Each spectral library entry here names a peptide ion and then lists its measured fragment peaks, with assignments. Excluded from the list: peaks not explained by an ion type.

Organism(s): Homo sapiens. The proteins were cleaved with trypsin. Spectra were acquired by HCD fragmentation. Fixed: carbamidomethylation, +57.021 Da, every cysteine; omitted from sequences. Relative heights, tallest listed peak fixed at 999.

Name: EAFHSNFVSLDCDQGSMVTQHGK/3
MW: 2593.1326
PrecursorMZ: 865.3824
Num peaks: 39
201.123 154 int(SL)
204.134 257 y2
276.064 265 int(DC)
316.150 186 int(SLD)
341.191 624 y3
391.088 161 int(DCD)
469.249 141 y4
485.214 192 b4
501.225 120 b9-H2O 2+
528.252 215 y10-NH3 2+
570.297 769 y5
668.275 151 b6-H2O
669.367 430 y6
674.293 138 y12 2+
686.291 144 b6
731.799 140 y13 2+
788.345 120 y14 2+
800.408 342 y7
805.360 124 a7
815.344 255 b7-H2O
831.866 153 y15 2+
833.356 593 b7
859.392 279 prec-H2O 3+
887.437 401 y8
914.413 353 b8-H2O
932.423 773 b8
944.460 999 y9
1001.440 385 b9-H2O
1019.456 282 b9
1072.513 183 y10
1114.528 198 b10-H2O
1132.542 149 b10
1187.536 305 y11
1229.557 137 b11-H2O
1247.556 281 b11
1347.565 217 y12
1462.596 232 y13
1522.617 164 b13
1662.739 143 y15
Conf.: 0.99

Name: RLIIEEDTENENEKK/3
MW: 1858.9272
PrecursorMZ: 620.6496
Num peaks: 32
129.102 999 y1-H2O
130.086 192 y1-NH3
147.112 373 y1
226.082 97 int(EN-H2O)
231.097 102 int(TE)
240.134 141 int(EK-H2O)
244.092 136 int(EN)
258.144 126 int(EK)
275.207 301 y2
355.280 112 a3
381.192 107 y6 2+
383.274 581 b3
468.363 202 a4
496.359 817 b4
518.292 195 y4
597.406 98 a5
614.646 270 prec-H2O 3+
625.400 855 b5
647.333 159 y5
726.453 126 a6
744.350 186 y6-NH3
754.446 440 b6
761.376 622 y6
852.442 98 b7-NH3
869.470 925 b7
873.399 98 y7-NH3
890.417 261 y7
952.504 176 b8-H2O
970.514 227 b8
991.465 192 y8
1099.566 168 b9
1106.498 140 y9
Conf.: 0.99